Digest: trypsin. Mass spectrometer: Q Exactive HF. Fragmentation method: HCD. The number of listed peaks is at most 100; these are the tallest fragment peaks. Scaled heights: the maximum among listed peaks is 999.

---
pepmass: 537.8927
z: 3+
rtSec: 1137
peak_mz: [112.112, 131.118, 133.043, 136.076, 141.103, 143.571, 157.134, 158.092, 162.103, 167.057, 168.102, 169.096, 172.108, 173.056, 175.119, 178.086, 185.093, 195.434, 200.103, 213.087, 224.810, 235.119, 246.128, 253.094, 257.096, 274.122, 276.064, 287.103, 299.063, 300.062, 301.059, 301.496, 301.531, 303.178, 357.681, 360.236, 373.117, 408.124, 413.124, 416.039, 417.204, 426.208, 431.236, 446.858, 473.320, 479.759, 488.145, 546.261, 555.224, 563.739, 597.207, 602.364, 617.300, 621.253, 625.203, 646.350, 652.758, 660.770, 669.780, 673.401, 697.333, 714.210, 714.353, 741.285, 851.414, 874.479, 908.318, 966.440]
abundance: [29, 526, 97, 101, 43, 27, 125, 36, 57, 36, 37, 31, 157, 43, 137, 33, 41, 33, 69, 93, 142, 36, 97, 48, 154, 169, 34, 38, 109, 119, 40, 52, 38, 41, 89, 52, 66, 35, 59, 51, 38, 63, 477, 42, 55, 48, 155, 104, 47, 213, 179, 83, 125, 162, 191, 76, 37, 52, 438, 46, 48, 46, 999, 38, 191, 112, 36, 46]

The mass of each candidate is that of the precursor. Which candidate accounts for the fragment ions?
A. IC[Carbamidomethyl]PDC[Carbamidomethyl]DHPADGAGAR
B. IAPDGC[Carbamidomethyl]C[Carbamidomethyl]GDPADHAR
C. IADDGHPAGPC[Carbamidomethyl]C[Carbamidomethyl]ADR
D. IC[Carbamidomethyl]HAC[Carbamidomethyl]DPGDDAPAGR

Answer: A (IC[Carbamidomethyl]PDC[Carbamidomethyl]DHPADGAGAR). Compare the matched b and y ions: 14 for A, 1 for B, 1 for C and 4 for D.

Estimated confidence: firm, 99%
Ion assignments:
y(1) 175.119
y(3) 303.178
y(5) 431.236
y(6) 546.261
y(7) 617.300
y(8) 714.353
y(8)²⁺ 357.681
y(9) 851.414
y(9)²⁺ 426.208
y(10) 966.440
y(11)²⁺ 563.739
y(12)²⁺ 621.253
y(13)²⁺ 669.780
y(13)³⁺ 446.858
b(2) 274.122
y(1)-NH3 158.092
y(8)-NH3 697.333
y(9)-H2O²⁺ 417.204
y(11)-NH3²⁺ 555.224
y(13)-H2O²⁺ 660.770
y(14)-NH3²⁺ 741.285
a(2) 246.128
PA-CO internal 141.103
PA internal 169.096
DG internal 173.056
PD-CO internal 185.093
AGA internal 200.103
PD internal 213.087
HP internal 235.119
DH internal 253.094
DC[Carbamidomethyl] internal 276.064
C[Carbamidomethyl]PD internal 373.117
C[Carbamidomethyl]DH internal 413.124
PDC[Carbamidomethyl]D internal 488.145
PDC[Carbamidomethyl]DH internal 625.203
Imm-C(cam) 133.043